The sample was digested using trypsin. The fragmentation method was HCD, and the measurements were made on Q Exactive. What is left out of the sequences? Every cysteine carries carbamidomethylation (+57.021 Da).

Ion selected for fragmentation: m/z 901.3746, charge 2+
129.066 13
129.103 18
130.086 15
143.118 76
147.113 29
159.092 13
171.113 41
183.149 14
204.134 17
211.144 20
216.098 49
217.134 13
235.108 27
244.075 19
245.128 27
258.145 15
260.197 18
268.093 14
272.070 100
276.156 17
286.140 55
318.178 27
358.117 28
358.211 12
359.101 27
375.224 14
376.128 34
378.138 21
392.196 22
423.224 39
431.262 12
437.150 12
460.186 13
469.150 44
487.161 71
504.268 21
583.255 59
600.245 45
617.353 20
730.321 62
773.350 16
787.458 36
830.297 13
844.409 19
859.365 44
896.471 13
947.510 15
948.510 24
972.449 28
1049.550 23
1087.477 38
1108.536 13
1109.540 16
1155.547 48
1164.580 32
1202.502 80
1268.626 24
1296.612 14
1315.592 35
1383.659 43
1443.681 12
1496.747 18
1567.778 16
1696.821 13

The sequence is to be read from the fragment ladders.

Precursor at m/z 901.3746 and 2+, hence neutral mass 1800.735 Da.

y series (read from the C-terminus; start 19.018, water plus a proton):
y1 147.113: +128.095 = K
y2 276.156: +129.043 = E
y3 423.224: +147.068 = F
y4 583.255: +160.031 = C(+57.02)
y5 730.321: +147.066 = F
y6 859.365: +129.044 = E
y7 972.449: +113.084 = L/I
y8 1087.477: +115.028 = D
y9 1202.502: +115.025 = D
y10 1315.592: +113.090 = L/I
From the last y ion to the intact peptide (MH+): 486.15 = a stretch that the mass alone does not identify

Start at 1.007 (a proton) and follow the b series from the N-terminus:
b(n) 272.070: +271.063 = a stretch that the mass alone does not identify
b(n) 359.101: +87.031 = S
b(n) 487.161: +128.060 = Q
b(n) 600.245: +113.084 = L/I
b(n) 830.297: +230.052 = a gap consistent with D + D

Reading, N- to C-terminus: {271.063}SQLDDLEFCFEK (unresolved stretches are given as masses). Mass does not tell L from I, so L stands for either.

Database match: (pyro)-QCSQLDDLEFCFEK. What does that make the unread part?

271.063: (pyro)-QC(cam), 271.063 by calculation
Peptide mass: 1800.733 Da (calculated).

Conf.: 99%
Assigned peaks: {"y1-H2O": 129.103, "y1-NH3": 130.086, "y1": 147.113, "int(SQ)": 216.098, "a2": 244.075, "y2-H2O": 258.145, "b2": 272.070, "y2": 276.156, "int(CSQ-H2O)": 358.117, "b3": 359.101, "int(CSQ)": 376.128, "y3": 423.224, "int(EFC)": 437.150, "b4-H2O": 469.150, "b4": 487.161, "y4": 583.255, "b5": 600.245, "y5": 730.321, "b7": 830.297, "y6": 859.365, "y7": 972.449, "y8": 1087.477, "y9": 1202.502, "y10": 1315.592}